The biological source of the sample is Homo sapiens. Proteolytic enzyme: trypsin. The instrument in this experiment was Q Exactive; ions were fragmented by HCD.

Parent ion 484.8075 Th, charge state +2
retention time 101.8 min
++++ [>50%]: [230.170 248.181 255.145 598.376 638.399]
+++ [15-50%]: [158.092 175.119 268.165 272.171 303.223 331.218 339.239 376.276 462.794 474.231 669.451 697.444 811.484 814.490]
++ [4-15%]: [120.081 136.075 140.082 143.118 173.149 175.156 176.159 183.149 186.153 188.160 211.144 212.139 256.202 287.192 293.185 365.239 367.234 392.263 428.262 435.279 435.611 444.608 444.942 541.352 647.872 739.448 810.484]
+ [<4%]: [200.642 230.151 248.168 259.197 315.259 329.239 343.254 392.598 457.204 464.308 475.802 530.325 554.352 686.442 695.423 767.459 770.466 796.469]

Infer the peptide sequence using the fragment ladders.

The precursor ion at m/z 484.8075 carries charge 2+, so its neutral mass is 967.600 Da.

y ions read from the C-terminal end; the starting point is water plus a proton (19.018):
y1 175.119: +156.101 = R
y2 272.171: +97.052 = P
y 638.399: +366.228 = an unread stretch
Delta (MH+ - last y): 330.21 = T with the terminal +229.16

From a start of one proton (1.007), the b ions read from the N-terminal end:
b1 331.218: +330.211 = T with the terminal +229.16
b3 541.352: +210.134 = a gap consistent with L/I + P
b4 598.376: +57.024 = G
b5 697.444: +99.068 = V
Step from the final b ion to the whole peptide (MH+ - H2O): 253.15 = a gap consistent with P + R

That gives (+229.16)-T<210.134>GVPR; these steps do not settle the rest.

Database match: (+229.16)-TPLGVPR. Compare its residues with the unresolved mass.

The gap of 210.134 is PL, calculated 210.137.
The peptide's calculated mass is 967.602 Da.

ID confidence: very high, 99%
Matched peaks: 230.17 [cleaved tag] | 598.38 [b4] | 255.15 [y2-NH3] | 638.40 [y6] | 331.22 [b1] | 175.12 [y1] | 303.22 [a1] | 272.17 [y2] | 268.17 [internal PLG] | 697.44 [b5] | 669.45 [a5] | 158.09 [y1-NH3] | 367.23 [internal PLGV] | 541.35 [b3] | 475.80 [parent-H2O++]